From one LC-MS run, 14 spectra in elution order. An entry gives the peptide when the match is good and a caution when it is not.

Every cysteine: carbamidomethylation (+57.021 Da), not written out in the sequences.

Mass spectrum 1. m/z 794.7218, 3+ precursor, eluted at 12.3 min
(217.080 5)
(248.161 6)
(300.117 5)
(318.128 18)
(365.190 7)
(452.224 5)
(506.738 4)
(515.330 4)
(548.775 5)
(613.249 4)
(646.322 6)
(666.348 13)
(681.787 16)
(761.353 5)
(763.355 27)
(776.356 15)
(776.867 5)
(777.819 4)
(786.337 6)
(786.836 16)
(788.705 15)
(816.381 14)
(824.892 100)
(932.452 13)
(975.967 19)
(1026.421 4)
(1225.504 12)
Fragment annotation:
646.322  y6
761.353  y7
506.738  y9++
776.356  y14++
824.892  y15++
932.452  y17++
975.967  y18++
217.080  b2
318.128  b3
816.381  y15-NH3++
300.117  b3-H2O
788.705  precursor-NH3+++
Match: TDTISSKPPAEKNNHDGNSVNR selected as M+1, probability 90%
Elemental formula: C96H157N33O38; Bonds covered: 9 of 21; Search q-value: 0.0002; Measured neutral mass: 2381.144 Da (M+1 peak)

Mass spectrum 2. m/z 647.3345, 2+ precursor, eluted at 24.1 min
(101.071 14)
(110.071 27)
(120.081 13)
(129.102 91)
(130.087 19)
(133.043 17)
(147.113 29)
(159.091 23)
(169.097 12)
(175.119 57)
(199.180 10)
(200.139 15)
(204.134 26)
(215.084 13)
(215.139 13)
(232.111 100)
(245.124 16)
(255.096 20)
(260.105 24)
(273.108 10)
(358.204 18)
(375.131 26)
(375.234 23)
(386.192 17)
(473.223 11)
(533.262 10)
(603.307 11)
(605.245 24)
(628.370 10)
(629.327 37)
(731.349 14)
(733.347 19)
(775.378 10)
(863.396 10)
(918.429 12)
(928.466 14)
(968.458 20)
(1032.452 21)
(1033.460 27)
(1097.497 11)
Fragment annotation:
175.119  y1
928.466  y8
533.262  y9++
200.139  a2
110.071  imm(H)
Match: NIHSEVLHGMR selected as M+1, probability 60%
Measured neutral mass: 1292.654 Da (M+1 peak)

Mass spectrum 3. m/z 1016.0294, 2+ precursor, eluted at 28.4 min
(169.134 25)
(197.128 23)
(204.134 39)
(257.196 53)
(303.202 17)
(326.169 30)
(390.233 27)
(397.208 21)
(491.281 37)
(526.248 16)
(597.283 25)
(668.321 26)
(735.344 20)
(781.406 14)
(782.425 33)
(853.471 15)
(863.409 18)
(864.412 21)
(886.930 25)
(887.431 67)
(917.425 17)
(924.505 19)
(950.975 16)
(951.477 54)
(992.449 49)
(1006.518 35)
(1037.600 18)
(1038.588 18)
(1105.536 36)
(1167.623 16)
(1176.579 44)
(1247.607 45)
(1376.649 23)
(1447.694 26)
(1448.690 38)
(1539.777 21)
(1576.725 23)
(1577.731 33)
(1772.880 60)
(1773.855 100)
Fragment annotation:
204.134  y2
303.202  y3
390.233  y4
491.281  y5
735.344  y7
863.409  y8
992.449  y9
1105.536  y10
1176.579  y11
1247.607  y12
1376.649  y13
1447.694  y14
1576.725  y15
886.930  y17++
950.975  y18++
257.196  b2
853.471  b8
924.505  b9
1037.600  b10
1006.518  precursor-NH3++
169.134  int PV-CO
197.128  int PV
326.169  int PVE
397.208  int PVEA
526.248  int PVEAE
597.283  int PVEAEA
864.412  y8 isotope
887.431  y17++ isotope
951.477  y18++ isotope
1448.690  y14 isotope
1577.731  y15 isotope
Match: KKPVEAEAAIEQEDTSVGK selected as M+2, probability 99%
Elemental formula: C86H145N23O33; Bonds covered: 15 of 18; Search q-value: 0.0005; Measured neutral mass: 2030.044 Da (M+2 peak)

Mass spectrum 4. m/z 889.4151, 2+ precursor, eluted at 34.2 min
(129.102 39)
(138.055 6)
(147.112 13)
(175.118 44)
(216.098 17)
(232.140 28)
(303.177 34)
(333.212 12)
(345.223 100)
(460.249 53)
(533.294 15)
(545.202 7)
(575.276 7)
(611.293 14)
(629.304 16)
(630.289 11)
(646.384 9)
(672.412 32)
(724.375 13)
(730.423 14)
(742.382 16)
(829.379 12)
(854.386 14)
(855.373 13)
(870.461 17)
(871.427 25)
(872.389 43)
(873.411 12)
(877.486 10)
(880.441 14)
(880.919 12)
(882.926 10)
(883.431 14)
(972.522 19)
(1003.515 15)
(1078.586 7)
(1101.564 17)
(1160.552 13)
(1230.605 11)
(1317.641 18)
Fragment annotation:
175.118  y1
232.140  y2
303.177  y3
730.423  y7
972.522  y9
1101.564  y10
1230.605  y11
1317.641  y12
216.098  b2
Match: NTDESEENQSNLIAGR selected as M+1, probability 90%
Elemental formula: C69H113N23O32; Bonds covered: 9 of 15; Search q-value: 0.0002; Measured neutral mass: 1776.816 Da (M+1 peak)

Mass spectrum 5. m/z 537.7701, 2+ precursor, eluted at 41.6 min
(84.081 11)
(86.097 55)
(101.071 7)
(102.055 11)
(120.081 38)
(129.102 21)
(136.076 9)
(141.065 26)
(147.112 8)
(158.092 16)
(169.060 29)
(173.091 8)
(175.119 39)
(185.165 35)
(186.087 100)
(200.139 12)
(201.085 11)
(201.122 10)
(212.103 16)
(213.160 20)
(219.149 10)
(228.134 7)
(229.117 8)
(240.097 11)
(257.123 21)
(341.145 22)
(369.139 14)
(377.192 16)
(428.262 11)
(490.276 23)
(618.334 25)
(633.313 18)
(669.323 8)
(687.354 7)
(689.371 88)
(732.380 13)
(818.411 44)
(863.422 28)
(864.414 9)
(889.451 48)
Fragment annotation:
175.119  y1
377.192  y2
490.276  y3
618.334  y4
689.371  y5
818.411  y6
889.451  y7
186.087  b2
257.123  b3
169.060  b2-NH3
240.097  b3-NH3
369.139  b4-NH3
158.092  a2
173.091  int AE-CO
201.085  int AE
86.097  imm(L/I)
101.071  imm(Q)
102.055  imm(E)
Match: ANAEAQLW(ox)R, probability 90%
Elemental formula: C46H71N15O15; Bonds covered: 7 of 8; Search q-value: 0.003; Measured neutral mass: 1073.526 Da

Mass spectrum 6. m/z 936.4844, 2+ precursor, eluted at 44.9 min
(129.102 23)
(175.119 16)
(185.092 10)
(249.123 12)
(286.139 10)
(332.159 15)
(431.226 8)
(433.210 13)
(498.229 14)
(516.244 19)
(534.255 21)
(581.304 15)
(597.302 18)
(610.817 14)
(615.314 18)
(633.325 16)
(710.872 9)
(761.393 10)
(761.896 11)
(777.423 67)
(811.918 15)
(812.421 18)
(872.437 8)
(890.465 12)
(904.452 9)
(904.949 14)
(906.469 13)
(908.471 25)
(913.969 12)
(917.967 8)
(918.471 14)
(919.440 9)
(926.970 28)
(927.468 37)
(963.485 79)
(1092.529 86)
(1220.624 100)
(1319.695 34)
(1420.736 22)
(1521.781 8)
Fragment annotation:
175.119  y1
581.304  y5
777.423  y7
906.469  y8
963.485  y9
1092.529  y10
1220.624  y11
610.817  y11++
1319.695  y12
1420.736  y13
710.872  y13++
1521.781  y14
761.393  y14++
811.918  y15++
249.123  b2
908.471  b8
332.159  b3-H2O
433.210  b4-H2O
534.255  b5-H2O
633.325  b6-H2O
890.465  b8-H2O
926.970  precursor-H2O++
927.468  precursor-NH3++
431.226  int PVSF
761.896  y14++ isotope
812.421  y15++ isotope
Match: FTTTTVKEGEPVSFTAR selected as M+1, probability 99%
Elemental formula: C83H131N21O28; Bonds covered: 11 of 16; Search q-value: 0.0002; Measured neutral mass: 1870.954 Da (M+1 peak)

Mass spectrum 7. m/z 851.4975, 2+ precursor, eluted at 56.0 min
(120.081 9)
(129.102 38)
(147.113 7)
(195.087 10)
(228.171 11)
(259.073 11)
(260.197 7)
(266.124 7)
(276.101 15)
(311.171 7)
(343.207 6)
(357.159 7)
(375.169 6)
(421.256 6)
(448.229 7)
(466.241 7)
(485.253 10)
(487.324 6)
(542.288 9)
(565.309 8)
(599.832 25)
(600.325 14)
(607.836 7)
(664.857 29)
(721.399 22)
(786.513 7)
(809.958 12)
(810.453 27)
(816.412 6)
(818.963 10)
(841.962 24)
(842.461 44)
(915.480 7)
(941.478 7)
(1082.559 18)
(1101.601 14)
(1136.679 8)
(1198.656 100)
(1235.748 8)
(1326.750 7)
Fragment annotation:
147.113  y1
260.197  y2
487.324  y4
786.513  y7
1136.679  y10
1235.748  y11
195.087  b2
266.124  b3
466.241  b5
565.309  b6
816.412  b8
915.480  b9
607.836  b12++
664.857  b13++
721.399  b14++
129.102  y1-H2O
448.229  b5-H2O
542.288  b11-H2O++
Match: HGATVVNHVSVLNLLK selected as M+1, probability 99%
Elemental formula: C76H129N23O21; Bonds covered: 10 of 15; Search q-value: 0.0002; Measured neutral mass: 1700.980 Da (M+1 peak)

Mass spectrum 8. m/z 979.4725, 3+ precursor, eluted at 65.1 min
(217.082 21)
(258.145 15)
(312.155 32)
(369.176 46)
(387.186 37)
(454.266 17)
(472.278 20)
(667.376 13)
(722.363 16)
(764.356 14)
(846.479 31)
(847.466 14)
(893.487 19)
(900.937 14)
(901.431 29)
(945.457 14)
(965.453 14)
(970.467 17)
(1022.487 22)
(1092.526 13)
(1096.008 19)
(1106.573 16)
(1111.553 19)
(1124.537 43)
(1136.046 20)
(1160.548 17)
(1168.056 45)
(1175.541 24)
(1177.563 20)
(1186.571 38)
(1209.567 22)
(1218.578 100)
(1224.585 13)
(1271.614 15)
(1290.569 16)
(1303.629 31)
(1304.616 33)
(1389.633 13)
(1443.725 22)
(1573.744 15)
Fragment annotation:
764.356  y6
901.431  y7
1175.541  y9
1290.569  y10
1389.633  y11
1573.744  y13
900.937  y15++
965.453  y16++
1022.487  y17++
1096.008  y18++
1124.537  y19++
1168.056  y20++
1218.578  y21++
1303.629  y23++
217.082  b2
387.186  b4
1092.526  y19-CH4SO++
1136.046  y20-CH4SO++
1186.571  y21-CH4SO++
1209.567  y21-H2O++
312.155  b3-H2O
369.176  b4-H2O
258.145  int SIG
Match: ESIGITSGFNEVQAIVDHHHQNM(ox)EVK selected as M+1, probability 99%
Elemental formula: C125H195N37O43S; Bonds covered: 16 of 25; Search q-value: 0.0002; Measured neutral mass: 2935.396 Da (M+1 peak)

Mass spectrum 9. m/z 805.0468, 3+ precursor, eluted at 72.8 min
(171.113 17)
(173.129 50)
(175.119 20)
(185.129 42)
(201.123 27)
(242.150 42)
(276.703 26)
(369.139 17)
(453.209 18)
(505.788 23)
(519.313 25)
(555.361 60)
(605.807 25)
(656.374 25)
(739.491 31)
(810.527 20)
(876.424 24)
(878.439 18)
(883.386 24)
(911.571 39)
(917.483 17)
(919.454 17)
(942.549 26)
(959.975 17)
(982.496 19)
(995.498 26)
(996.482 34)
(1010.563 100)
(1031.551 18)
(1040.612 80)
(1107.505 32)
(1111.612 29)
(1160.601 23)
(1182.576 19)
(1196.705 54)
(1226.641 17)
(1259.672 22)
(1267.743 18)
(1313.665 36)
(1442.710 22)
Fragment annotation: none made
Match: no reliable match
Measured neutral mass: 2412.119 Da

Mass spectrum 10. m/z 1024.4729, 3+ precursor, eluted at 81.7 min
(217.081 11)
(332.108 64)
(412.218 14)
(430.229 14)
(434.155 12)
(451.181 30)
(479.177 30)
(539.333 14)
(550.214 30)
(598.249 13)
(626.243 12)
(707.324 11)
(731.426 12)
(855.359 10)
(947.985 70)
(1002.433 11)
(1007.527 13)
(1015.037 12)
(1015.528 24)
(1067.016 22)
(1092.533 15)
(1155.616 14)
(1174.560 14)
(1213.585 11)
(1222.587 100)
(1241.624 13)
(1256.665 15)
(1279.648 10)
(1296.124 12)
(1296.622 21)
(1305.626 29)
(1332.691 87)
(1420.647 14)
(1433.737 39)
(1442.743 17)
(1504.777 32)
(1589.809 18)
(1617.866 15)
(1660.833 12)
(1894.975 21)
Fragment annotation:
1155.616  y10
1256.665  y11
1442.743  y12
1589.809  y13
1660.833  y14
1894.975  y16
947.985  y16++
1092.533  y19++
1222.587  y21++
1296.124  y22++
217.081  b2
332.108  b3
479.177  b4
626.243  b5
1213.585  y21-H2O++
451.181  a4
598.249  a5
550.214  int PYSSD
1296.622  y22++ isotope
Match: TDDFFPYSSDPHAFWTGYFSSRPTLK selected as M+2, probability 90%
Elemental formula: C145H193N33O42; Bonds covered: 11 of 25; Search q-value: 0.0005; Measured neutral mass: 3070.397 Da (M+2 peak)

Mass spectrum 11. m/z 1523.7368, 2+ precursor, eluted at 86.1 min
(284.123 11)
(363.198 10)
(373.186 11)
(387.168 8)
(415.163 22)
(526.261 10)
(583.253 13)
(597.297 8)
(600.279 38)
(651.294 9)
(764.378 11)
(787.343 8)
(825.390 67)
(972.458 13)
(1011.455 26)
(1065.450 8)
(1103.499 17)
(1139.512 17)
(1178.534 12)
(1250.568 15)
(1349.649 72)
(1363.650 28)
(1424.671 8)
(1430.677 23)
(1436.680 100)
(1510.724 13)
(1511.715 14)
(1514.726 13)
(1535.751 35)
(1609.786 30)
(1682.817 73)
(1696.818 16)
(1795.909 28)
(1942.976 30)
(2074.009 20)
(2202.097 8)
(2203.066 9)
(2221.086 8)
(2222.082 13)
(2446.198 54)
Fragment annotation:
363.198  y3
526.261  y4
597.297  y5
825.390  y7
1011.455  y9
1139.512  y10
1349.649  y12
1436.680  y13
1535.751  y14
1682.817  y15
1795.909  y16
1942.976  y17
2074.009  y18
2446.198  y21
1430.677  y25++
600.279  b6
972.458  b9
1103.499  b10
1250.568  b11
1363.650  b12
1510.724  b13
1609.786  b14
1696.818  b15
2221.086  b20
583.253  b6-NH3
2203.066  b20-H2O
1514.726  precursor-NH3++
284.123  int PEG
373.186  int PFQ
415.163  int PEGM
651.294  int PFQMF
764.378  int PFQMFI
1511.715  b13 isotope
2222.082  b20 isotope
Match: GKPEGMPFQMFIFVSPIQGEPMAYTSR selected as M+1, probability 99%
Elemental formula: C139H209N33O38S3; Bonds covered: 15 of 26; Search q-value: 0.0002; Measured neutral mass: 3045.459 Da (M+1 peak)

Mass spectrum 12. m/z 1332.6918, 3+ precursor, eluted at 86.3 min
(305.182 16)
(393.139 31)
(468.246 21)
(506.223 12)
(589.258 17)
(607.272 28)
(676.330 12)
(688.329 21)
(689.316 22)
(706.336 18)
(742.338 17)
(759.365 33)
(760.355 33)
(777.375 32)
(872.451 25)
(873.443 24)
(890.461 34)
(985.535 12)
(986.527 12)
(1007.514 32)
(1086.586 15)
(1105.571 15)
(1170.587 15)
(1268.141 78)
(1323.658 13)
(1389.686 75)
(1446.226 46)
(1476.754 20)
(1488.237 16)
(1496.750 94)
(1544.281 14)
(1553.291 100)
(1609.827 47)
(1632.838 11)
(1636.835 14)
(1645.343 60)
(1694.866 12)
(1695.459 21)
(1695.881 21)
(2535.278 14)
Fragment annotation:
305.182  y3
468.246  y4
1007.514  y10
1476.754  y14
1632.838  y15
1105.571  y20++
2535.278  y23
1268.141  y23++
1389.686  y25++
1446.226  y26++
1496.750  y27++
1553.291  y28++
1609.827  y29++
1645.343  y30++
1694.866  y31++
607.272  b5
706.336  b6
777.375  b7
890.461  b8
1323.658  y24-H2O++
1488.237  y27-NH3++
1544.281  y28-H2O++
1636.835  y30-NH3++
589.258  b5-H2O
688.329  b6-H2O
689.316  b6-NH3
759.365  b7-H2O
760.355  b7-NH3
872.451  b8-H2O
873.443  b8-NH3
985.535  b9-H2O
986.527  b9-NH3
1086.586  b10-H2O
393.139  int YND
506.223  int LYND
Match: TLYNDVAILTLNEPVEFSETIRPVCLPSGANLYTGK selected as M+1, probability 90%
Elemental formula: C179H284N44O57S; Bonds covered: 14 of 35; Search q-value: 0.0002; Measured neutral mass: 3995.054 Da (M+1 peak)

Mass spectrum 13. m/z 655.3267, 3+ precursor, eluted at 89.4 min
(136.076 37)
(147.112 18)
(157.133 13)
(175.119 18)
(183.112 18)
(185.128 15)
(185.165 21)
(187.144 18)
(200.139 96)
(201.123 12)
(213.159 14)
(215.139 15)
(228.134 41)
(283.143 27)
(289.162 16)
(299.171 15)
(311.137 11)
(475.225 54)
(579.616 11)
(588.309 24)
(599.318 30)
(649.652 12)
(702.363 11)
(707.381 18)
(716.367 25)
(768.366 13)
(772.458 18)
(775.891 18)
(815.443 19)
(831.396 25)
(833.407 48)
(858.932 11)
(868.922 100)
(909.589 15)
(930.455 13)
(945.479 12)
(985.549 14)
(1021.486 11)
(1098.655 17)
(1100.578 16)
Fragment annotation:
175.119  y1
289.162  y3
475.225  y5
588.309  y6
716.367  y7
831.396  y8
775.891  y14++
833.407  y15++
868.922  y16++
579.616  y16+++
228.134  b2
299.171  b3
702.363  y13-H2O++
200.139  a2
649.652  precursor-NH3+++
157.133  int LA-CO
185.128  int LA
Match: NLADEVKDLLDQIGEGGR + a sodium ion in place of a proton (+21.982 Da) (site open), probability 90%
Measured neutral mass: 1962.958 Da

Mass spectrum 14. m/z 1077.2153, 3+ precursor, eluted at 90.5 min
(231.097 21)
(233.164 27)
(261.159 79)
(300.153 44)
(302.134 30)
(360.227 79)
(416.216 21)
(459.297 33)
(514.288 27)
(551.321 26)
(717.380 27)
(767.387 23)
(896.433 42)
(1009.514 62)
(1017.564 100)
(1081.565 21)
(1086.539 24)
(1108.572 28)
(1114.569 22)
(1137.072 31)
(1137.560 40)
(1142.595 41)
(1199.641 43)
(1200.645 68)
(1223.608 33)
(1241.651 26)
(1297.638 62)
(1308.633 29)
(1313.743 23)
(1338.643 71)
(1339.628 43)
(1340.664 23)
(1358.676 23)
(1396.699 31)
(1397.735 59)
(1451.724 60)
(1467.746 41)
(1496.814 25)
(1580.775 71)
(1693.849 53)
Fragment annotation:
261.159  y2
360.227  y3
717.380  y6
1081.565  y9
1297.638  y11
1396.699  y12
1467.746  y13
1086.539  y19++
1137.072  y20++
1308.633  y23++
514.288  b5
300.153  int EAV
302.134  int TEA
Match: VLTEAVDDITTIDDFLAVSENHILEDVNK selected as M+1, probability 90%
Elemental formula: C141H226N34O52; Bonds covered: 11 of 28; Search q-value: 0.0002; Measured neutral mass: 3228.624 Da (M+1 peak)

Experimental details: The biological material was derived from Nasonia vitripennis. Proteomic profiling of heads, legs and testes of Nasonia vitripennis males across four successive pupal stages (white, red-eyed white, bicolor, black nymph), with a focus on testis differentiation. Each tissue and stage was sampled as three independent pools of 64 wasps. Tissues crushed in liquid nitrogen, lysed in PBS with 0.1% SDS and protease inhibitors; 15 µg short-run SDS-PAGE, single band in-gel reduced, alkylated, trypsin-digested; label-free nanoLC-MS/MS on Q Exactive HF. The digesting enzyme was trypsin. Instrument of acquisition: Q Exactive HF.